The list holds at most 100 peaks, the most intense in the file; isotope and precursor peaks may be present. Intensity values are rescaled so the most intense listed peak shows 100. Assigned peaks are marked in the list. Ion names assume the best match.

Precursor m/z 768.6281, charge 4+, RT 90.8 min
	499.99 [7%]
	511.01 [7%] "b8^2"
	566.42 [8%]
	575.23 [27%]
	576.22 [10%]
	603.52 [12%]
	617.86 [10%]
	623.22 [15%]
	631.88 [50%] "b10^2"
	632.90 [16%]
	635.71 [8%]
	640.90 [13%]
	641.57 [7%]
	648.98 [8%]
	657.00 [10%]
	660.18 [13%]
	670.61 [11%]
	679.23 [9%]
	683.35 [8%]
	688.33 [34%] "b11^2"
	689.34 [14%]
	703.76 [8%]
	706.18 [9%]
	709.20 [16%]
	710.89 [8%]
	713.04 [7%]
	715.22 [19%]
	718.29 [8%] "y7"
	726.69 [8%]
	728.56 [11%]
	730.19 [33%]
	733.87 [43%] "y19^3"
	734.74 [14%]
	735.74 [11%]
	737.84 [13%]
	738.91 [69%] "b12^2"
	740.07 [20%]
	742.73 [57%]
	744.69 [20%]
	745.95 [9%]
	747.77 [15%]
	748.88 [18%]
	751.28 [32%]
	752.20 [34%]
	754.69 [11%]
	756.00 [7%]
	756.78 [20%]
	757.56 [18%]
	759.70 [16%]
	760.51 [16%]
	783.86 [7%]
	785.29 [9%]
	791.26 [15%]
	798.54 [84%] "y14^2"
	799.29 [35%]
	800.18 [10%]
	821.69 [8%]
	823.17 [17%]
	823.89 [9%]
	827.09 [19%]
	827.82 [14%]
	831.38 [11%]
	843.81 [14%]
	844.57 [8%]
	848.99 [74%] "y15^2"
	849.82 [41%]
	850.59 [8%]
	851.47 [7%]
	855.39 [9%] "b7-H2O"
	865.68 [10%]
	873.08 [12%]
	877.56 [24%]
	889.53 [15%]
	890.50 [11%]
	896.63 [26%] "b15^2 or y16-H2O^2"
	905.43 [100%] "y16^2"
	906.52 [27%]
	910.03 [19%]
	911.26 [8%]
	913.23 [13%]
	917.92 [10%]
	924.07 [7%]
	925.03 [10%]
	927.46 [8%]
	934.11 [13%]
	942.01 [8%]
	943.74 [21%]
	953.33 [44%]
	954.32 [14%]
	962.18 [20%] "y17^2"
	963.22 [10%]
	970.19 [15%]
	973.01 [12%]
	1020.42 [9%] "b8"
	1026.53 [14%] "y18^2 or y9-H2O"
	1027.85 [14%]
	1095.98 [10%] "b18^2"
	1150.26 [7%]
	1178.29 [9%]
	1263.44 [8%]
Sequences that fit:
1. [Carbamidomethyl]-KSDEENLFEIITADEVHYYLQAATSK | 65%
2. KSD[Carbamidomethyl]EENLFEIITADEVHYYLQAATSK | 5%
3. KSDE[Carbamidomethyl]ENLFEIITADEVHYYLQAATSK | 5%
4. KSDEE[Carbamidomethyl]NLFEIITADEVHYYLQAATSK | 5%
These differ only in where the modification sits.

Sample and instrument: Cleavage enzyme: trypsin. The data were collected using CID fragmentation. Fragments were measured at unit resolution, so match them within 0.5 m/z.